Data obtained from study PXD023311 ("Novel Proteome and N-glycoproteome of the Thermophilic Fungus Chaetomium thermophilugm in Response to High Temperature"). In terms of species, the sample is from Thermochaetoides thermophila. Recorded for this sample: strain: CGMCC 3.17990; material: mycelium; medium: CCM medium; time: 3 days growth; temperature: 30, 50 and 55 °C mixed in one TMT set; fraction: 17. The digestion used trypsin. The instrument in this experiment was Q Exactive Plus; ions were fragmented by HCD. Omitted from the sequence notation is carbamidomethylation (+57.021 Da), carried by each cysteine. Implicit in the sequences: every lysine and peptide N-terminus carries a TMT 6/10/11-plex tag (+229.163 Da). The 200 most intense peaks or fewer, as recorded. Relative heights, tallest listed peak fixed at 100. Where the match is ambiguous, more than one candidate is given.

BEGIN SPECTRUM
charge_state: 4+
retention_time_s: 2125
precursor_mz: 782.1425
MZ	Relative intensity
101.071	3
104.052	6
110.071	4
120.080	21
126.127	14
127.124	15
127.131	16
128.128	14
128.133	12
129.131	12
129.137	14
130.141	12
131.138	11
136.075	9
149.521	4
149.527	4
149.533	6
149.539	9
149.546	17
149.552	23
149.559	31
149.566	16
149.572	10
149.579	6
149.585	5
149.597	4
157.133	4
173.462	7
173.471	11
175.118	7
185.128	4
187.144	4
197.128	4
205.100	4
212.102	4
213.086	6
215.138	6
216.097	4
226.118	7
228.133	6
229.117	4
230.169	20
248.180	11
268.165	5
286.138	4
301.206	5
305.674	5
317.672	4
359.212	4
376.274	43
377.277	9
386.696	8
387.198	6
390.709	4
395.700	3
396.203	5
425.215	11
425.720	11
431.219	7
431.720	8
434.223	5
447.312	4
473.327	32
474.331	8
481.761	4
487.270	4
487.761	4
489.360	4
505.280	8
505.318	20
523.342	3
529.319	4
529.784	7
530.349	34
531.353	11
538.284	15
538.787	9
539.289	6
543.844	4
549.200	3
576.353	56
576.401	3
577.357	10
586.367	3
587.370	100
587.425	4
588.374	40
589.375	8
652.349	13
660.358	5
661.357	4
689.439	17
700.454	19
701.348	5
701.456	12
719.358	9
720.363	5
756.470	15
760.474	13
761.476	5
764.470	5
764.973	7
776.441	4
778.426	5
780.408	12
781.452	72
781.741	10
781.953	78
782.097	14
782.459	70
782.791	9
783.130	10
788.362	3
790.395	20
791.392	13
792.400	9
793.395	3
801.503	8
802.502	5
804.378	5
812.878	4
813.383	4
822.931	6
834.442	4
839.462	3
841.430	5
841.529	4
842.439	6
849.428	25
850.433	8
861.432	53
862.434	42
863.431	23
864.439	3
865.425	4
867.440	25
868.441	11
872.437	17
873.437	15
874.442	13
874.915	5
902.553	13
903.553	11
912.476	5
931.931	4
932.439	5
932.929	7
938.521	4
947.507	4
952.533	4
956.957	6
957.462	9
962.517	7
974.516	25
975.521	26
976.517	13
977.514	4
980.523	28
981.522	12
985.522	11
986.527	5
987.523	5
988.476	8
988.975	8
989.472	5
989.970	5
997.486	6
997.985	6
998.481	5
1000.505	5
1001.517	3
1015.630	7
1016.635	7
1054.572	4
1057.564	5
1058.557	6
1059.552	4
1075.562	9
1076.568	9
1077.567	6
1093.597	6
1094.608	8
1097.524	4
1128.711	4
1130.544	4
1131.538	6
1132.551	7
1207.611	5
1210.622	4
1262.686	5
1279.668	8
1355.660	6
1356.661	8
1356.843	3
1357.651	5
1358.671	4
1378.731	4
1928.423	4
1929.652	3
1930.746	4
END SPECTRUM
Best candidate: SSTFQSIIDAVQTYADDFM(ox)AIAEK
ID confidence: fairly high, 90%
PTMs: oxidation on M19
Molecular formula: C133[13C]8H219N29[15N]2O46S
Intensity explained: 26%
Bond coverage: 15 of 23
Protein: Glucoamylase (CTHT_0002240, G0RZA2)
Residues: 438-461
Precursor neutral mass: 3124.541 Da
Residues whose order the peaks leave open: S1-T3, D9-A10, Q12-Y14, A15-D17, F18-M19
Matched peaks: 376.274 -> y(1), 505.318 -> y(2), 576.353 -> y(3), 689.439 -> y(4), 760.474 -> y(5), 1054.572 -> y(7), 1355.660 -> y(10), 505.280 -> b(3), 652.349 -> b(4), 780.408 -> b(5), 867.440 -> b(6), 980.523 -> b(7), 1093.597 -> b(8), 1279.668 -> b(10), 1378.731 -> b(11), 865.425 -> y(13)-H2O^2+, 487.270 -> b(3)-H2O, 849.428 -> b(6)-H2O, 962.517 -> b(7)-H2O, 952.533 -> a(7), 286.138 -> int. DAV, 101.071 -> Q immonium, 104.052 -> M immonium, 120.080 -> F immonium, 136.075 -> Y immonium, 230.169 -> tag ion, 126.127 -> reporter ion, 127.124 -> reporter ion, 127.131 -> reporter ion, 128.128 -> reporter ion, 128.133 -> reporter ion, 129.131 -> reporter ion, 129.137 -> reporter ion, 130.141 -> reporter ion, 131.138 -> reporter ion, 377.277 -> y(1) iso1, 577.357 -> y(3) iso1, 761.476 -> y(5) iso1, 850.433 -> b(6)-H2O iso1, 868.441 -> b(6) iso1, 981.522 -> b(7) iso1, 1094.608 -> b(8) iso1, 1356.661 -> y(10) iso1